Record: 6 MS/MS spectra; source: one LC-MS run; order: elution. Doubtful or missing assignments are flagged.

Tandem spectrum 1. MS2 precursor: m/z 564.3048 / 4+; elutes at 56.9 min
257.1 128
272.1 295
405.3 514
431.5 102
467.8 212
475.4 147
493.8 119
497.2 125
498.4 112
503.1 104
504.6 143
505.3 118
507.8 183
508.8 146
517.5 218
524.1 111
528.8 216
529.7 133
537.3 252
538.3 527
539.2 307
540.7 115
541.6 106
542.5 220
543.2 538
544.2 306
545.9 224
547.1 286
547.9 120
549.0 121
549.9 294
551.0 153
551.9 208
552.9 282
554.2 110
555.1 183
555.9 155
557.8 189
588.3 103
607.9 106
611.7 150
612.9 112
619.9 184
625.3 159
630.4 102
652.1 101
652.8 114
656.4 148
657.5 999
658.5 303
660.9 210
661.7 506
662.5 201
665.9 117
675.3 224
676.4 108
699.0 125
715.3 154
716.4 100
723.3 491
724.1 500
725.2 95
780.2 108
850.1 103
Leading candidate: (cam)-NLLNRHEVILADIASHEPR
Chance of being right: 0.35
Alternative assignments: NLLNRH(cam)EVILADIASHEPR - 0.20
Peak annotations for the first candidate:
| m/z | ion |
|---|---|
| 272.1 | y2 |
| 405.3 | y7²⁺ |
| 467.8 | b7²⁺ |
| 517.5 | b8²⁺ |
| 538.3 | y4 |
| 555.1 | y10²⁺ |
| 611.7 | y11²⁺ |
| 625.3 | y5 |
| 630.4 | b10²⁺ |
| 660.9 | y12²⁺ |
| 661.7 | b17³⁺ |
| 665.9 | b11²⁺ |
| 723.3 | b12²⁺ |
| 780.2 | b13²⁺ |

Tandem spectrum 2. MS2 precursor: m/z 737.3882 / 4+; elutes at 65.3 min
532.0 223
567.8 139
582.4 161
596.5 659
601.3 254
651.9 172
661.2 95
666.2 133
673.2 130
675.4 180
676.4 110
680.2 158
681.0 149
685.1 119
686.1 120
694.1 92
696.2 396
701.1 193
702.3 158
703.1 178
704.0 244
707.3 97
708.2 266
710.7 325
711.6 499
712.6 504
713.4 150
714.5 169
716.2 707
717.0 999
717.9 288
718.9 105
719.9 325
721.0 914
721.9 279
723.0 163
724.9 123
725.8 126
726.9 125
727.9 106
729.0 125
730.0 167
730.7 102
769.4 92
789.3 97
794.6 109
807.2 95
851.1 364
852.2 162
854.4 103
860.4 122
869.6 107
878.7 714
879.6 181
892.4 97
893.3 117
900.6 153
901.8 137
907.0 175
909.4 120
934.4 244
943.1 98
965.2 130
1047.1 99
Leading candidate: (cam)-RLEGELVAHEPAVQNVLDTAESLRDK
Chance of being right: 0.40
Alternative assignments: RLEGE(cam)LVAHEPAVQNVLDTAESLRDK - 0.10; RLE(cam)GELVAHEPAVQNVLDTAESLRDK - 0.10; RLEGELVAH(cam)EPAVQNVLDTAESLRDK - 0.05
Peak annotations for the first candidate:
| m/z | ion |
|---|---|
| 532.0 | b9²⁺ |
| 596.5 | b10²⁺ |
| 710.7 | b19³⁺ |
| 721.0 | b13-H2O²⁺ |
| 730.0 | b13²⁺ |
| 794.6 | y14²⁺ |
| 851.1 | b15²⁺ |
| 854.4 | b7 |
| 878.7 | y16²⁺ |
| 900.6 | b16²⁺ |
| 943.1 | y17²⁺ |
| 1047.1 | y19²⁺ |

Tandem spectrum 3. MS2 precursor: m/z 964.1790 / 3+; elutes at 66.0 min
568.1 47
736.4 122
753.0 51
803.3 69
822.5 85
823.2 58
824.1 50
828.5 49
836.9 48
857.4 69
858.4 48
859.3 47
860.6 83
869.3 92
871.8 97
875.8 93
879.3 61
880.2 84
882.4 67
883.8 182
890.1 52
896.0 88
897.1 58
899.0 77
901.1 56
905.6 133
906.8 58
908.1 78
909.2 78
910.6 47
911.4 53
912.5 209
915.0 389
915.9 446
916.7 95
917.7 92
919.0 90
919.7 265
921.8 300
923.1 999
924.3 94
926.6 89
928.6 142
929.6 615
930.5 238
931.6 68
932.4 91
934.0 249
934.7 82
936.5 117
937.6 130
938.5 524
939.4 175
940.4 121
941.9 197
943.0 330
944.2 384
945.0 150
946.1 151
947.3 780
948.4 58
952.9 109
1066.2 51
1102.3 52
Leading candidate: RLEGELVAHEPAVQNVLDTAESLRDK as its M+1 isotope
Chance of being right: 0.15
Alternative assignments: QNPDIPQLEPSDYLKKLASQGNPPLK - 0.15
Peak annotations for the first candidate:
| m/z | ion |
|---|---|
| 822.5 | b15²⁺ |
| 871.8 | b16²⁺ |
| 919.7 | y8 or b17-H2O²⁺ |
| 928.6 | b17²⁺ |
| 943.0 | y17²⁺ |

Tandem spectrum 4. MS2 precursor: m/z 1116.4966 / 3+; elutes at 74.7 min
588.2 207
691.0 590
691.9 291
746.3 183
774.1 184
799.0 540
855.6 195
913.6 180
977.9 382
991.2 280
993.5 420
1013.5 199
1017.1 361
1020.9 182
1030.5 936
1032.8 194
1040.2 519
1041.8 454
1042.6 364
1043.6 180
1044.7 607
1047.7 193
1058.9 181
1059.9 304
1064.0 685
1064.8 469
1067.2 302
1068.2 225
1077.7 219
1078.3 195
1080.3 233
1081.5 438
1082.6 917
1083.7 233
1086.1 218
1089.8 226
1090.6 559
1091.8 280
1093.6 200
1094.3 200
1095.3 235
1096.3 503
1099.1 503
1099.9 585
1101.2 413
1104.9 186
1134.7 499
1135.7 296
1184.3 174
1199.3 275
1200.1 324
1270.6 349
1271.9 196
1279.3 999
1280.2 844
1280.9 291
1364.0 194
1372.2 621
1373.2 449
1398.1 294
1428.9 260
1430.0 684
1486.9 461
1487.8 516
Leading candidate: ASAFNNWC(cam)ENAEEDLSEPVHC(cam)VSLNE(cam)IR
Chance of being right: 0.55
Alternative assignments: ASAFNNWC(cam)ENAEEDLSEPVH(cam)C(cam)VSLNEIR - 0.10
Peak annotations for the first candidate:
| m/z | ion |
|---|---|
| 588.2 | y4 |
| 691.0 | y11²⁺ |
| 855.6 | y14²⁺ |
| 977.9 | y16²⁺ |
| 991.2 | y24³⁺ |
| 1040.2 | y25³⁺ |
| 1047.7 | y8 |
| 1064.0 | y26³⁺ |
| 1077.7 | y18²⁺ |
| 1080.3 | b9 |
| 1082.6 | b19²⁺ |
| 1134.7 | y19²⁺ |
| 1199.3 | y20²⁺ |
| 1279.3 | y21²⁺ |
| 1372.2 | y22²⁺ |

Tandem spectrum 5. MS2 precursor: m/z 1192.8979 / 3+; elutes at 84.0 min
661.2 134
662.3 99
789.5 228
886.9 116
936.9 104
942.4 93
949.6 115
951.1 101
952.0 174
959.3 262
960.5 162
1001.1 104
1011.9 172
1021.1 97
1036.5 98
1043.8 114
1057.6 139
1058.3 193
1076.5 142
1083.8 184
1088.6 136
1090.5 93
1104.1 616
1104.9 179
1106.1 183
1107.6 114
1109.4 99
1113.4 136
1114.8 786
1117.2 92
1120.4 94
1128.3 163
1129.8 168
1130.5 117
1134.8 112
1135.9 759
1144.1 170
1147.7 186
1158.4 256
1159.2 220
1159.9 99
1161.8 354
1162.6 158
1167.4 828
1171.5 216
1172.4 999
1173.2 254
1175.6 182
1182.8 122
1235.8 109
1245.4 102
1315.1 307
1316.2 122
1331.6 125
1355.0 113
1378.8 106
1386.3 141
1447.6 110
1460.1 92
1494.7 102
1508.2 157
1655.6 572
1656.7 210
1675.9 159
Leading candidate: VVTTFDSAQGTVGSLLVDEYYNEEGLQN(deam)GEGQR
Chance of being right: 0.80
Alternative assignments: VVTTFDSAQGTVGSLLVDEYYNEEGLQNGEGQ(deam)R - 0.05
Peak annotations for the first candidate:
| m/z | ion |
|---|---|
| 661.2 | y6 |
| 942.4 | y9-NH3 or y16-H2O²⁺ |
| 949.6 | b9 |
| 959.3 | y9 |
| 1001.1 | y17²⁺ |
| 1057.6 | y18²⁺ |
| 1088.6 | y10 |
| 1090.5 | b11-NH3 |
| 1107.6 | b11 |
| 1235.8 | y22²⁺ |
| 1315.1 | y24²⁺ |
| 1331.6 | y12 |
| 1378.8 | y25²⁺ |
| 1494.7 | y13 |
| 1675.9 | b17 |

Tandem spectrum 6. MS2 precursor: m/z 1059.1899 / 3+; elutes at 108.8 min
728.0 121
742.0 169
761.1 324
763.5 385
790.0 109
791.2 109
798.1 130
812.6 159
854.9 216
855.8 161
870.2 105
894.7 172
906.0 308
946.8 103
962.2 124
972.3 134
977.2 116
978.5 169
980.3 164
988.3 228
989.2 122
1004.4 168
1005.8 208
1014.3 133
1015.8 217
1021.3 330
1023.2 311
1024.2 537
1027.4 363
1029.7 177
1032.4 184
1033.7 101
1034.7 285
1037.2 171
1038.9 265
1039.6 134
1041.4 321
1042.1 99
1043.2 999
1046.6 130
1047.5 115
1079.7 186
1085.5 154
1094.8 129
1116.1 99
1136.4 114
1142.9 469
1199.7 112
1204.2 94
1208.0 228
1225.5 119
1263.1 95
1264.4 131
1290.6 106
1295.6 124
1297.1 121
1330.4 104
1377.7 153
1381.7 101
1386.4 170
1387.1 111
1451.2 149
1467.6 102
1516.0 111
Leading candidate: EDPLKDLN(deam)DLAQELISSGTFNIDQIEEK
Chance of being right: 0.70
Peak annotations:
| m/z | ion |
|---|---|
| 742.0 | b13²⁺ |
| 761.1 | y6 |
| 854.9 | b15²⁺ |
| 988.3 | y8 |
| 989.2 | y8 isotope |
| 1021.3 | b19²⁺ |
| 1041.4 | b9 |
| 1136.4 | b10-H2O |
| 1208.0 | b22²⁺ |
| 1225.5 | b11 |
| 1297.1 | y23²⁺ |
| 1386.4 | b25²⁺ |
| 1467.6 | y13 |

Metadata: The protease here was trypsin. Precursor fragmentation: CID. Fragments were measured at unit resolution, so match them within 0.5 m/z.